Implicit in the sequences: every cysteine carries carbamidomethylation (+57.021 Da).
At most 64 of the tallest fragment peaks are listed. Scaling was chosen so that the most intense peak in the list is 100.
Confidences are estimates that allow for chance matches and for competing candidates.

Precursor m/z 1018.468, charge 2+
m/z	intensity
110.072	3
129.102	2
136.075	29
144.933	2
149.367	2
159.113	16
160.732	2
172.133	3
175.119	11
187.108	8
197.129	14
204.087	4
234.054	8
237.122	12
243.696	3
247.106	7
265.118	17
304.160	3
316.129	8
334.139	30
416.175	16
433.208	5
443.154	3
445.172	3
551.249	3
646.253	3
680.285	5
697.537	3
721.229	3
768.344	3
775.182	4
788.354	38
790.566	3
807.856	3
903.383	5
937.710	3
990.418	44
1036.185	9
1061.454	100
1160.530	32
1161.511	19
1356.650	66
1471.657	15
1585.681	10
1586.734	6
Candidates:
* YTSVNDPVVASDGYTYER, probability 99%
Chemical formula: C89H130N22O33 | Matched intensity: 81% | Bonds covered: 10 of 17 | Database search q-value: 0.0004 | Taxon: Trypanosoma brucei | Measured neutral mass: 2034.921 Da
Peak annotations: y1 175.12 | y2 304.16 | y6 788.35 | y7 903.38 | y8 990.42 | y9 1061.45 | y10 1160.53 | y12 1356.65 | y13 1471.66 | b2 265.12 | b6 680.29 | y4-NH3 551.25 | b2-H2O 247.11 | b3-H2O 334.14 | b4-H2O 433.21 | a2 237.12 | int SV-CO 159.11 | int SV 187.11 | int PV 197.13 | int SVND 416.18 | imm. Y 136.08

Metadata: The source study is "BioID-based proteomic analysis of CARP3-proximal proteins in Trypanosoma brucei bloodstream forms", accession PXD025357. Organism(s): Trypanosoma brucei. Protein digestion was performed with trypsin. MS/MS acquired on Q Exactive. Processing: isotope clusters collapsed and converted to charge 1; other peaks left as measured.